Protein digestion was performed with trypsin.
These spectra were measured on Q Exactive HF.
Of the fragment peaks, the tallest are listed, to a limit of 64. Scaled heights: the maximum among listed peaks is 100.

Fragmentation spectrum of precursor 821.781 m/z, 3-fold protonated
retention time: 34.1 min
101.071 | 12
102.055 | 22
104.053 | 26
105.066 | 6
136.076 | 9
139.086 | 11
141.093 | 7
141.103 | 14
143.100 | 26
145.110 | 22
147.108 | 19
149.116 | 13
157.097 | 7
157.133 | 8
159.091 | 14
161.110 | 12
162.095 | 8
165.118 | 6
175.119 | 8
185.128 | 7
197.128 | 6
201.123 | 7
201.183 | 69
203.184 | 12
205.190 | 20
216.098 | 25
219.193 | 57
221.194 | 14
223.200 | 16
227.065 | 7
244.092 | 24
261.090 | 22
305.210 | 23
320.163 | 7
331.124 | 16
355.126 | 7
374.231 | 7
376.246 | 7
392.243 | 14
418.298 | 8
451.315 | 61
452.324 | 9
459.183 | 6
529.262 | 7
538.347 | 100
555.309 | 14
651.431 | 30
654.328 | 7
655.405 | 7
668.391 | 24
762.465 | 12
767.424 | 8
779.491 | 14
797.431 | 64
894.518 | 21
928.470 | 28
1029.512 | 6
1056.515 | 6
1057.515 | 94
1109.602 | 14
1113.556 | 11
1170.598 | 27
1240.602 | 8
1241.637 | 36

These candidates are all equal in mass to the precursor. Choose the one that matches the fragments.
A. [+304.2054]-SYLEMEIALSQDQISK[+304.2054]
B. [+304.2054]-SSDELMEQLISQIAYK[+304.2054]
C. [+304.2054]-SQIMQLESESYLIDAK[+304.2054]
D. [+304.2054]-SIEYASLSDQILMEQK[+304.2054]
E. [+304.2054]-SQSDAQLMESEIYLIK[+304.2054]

The answer is A. b and y ions that find a matching peak: 14 for A, 2 for B, 2 for C, 3 for D and 2 for E.

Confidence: 99%
Marked peaks: imm(Q) (101.071), imm(E) (102.055), imm(M) (104.053), imm(Y) (136.076), int IA-CO (157.133), int IA (185.128), int LS (201.123), int SQ (216.098), int QD (244.092), int EM (261.090), tag ion (305.210), int SQD (331.124), b1+ (392.243), y1+ (451.315), int SQDQ (459.183), y2+ (538.347), b2+ (555.309), y3+ (651.431), b3+ (668.391), y4-NH3+ (762.465), y4+ (779.491), b4+ (797.431), y5+ (894.518), b5+ (928.470), a6+ (1029.512), b6+ (1057.515), y7+ (1109.602), b7+ (1170.598), b8+ (1241.637)